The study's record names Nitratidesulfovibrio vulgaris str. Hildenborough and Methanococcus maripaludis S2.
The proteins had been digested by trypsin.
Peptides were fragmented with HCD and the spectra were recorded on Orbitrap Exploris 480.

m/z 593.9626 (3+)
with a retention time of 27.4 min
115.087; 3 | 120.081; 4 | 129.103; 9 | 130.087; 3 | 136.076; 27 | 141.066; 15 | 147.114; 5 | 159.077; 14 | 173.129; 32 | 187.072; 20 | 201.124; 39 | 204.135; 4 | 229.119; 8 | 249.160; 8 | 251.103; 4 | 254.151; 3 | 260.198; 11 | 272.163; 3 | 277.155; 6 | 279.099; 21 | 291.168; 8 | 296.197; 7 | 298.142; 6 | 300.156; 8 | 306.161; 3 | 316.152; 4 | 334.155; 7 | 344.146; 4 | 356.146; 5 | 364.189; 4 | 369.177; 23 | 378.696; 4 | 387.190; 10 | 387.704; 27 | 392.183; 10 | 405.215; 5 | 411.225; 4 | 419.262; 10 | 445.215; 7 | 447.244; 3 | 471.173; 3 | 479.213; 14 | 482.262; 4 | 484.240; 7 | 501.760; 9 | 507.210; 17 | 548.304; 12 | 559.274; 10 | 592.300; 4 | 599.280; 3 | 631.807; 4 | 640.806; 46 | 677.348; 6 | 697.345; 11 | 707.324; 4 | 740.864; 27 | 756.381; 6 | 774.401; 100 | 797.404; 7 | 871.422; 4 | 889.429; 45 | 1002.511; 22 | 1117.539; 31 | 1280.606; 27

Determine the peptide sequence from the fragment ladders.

With m/z 593.9626 and charge 3+, the precursor has a neutral mass of 1778.866 Da.

y ions, from the C-terminus, starting at water plus a proton (19.018):
y1 147.114: +128.096 = K
y2 204.135: +57.021 = G
y3 291.168: +87.033 = S
y4 419.262: +128.094 = K
y5 548.304: +129.042 = E
y6 677.348: +129.044 = E
y7 774.401: +97.053 = P
y8 889.429: +115.028 = D
y9 1002.511: +113.082 = L/I
y10 1117.539: +115.028 = D
y11 1280.606: +163.067 = Y
The last y ion falls 499.27 short of MH+, which corresponds to a gap that this step does not resolve

b series, read from the N-terminus, starting from a proton (1.007):
b? 187.072: +186.065 = a gap, perhaps W, or A + D, or E + G
b? 300.156: +113.084 = L/I
b? 387.190: +87.034 = S

From b 387.190, y 1280.606 and the neutral mass: 113.08 = L/I

Combined: (186.065 Da)LSLYDLDPEEKSGK. These steps give only the mass of each gap. L stands for leucine or isoleucine, which have the same mass.

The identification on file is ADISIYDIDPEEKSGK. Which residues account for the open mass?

186.065 Da is AD, whose residues add up to 186.064.
Calculated mass 1778.857 Da; observed 1778.866 Da.

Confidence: confident, 99%
Ion assignments:
y1-H2O: 129.10
y1-NH3: 130.09
immonium Y: 136.08
y1: 147.11
a2: 159.08
int. IS-CO: 173.13
b2: 187.07
int. IS: 201.12
y2: 204.14
int. DI: 229.12
int. IY-CO: 249.16
int. YD-CO: 251.10
a3: 272.16
int. IY: 277.16
int. YD: 279.10
y3: 291.17
int. DIS-H2O: 298.14
b3: 300.16
int. DIS: 316.15
int. DID: 344.15
int. PEE: 356.15
int. SIY: 364.19
b4-H2O: 369.18
y7-H2O++: 378.70
b4: 387.19
y7++: 387.70
int. IYD: 392.18
y4: 419.26
y8++: 445.22
int. DPEE: 471.17
int. SIYD: 479.21
b5-H2O: 482.26
int. PEEK: 484.24
y9++: 501.76
int. YDID: 507.21
y5: 548.30
y10++: 559.27
y11++: 640.81
y6: 677.35
y12++: 697.35
y13++: 740.86
y7: 774.40
y14++: 797.40
y8-H2O: 871.42
y8: 889.43
y9: 1002.51
y10: 1117.54
y11: 1280.61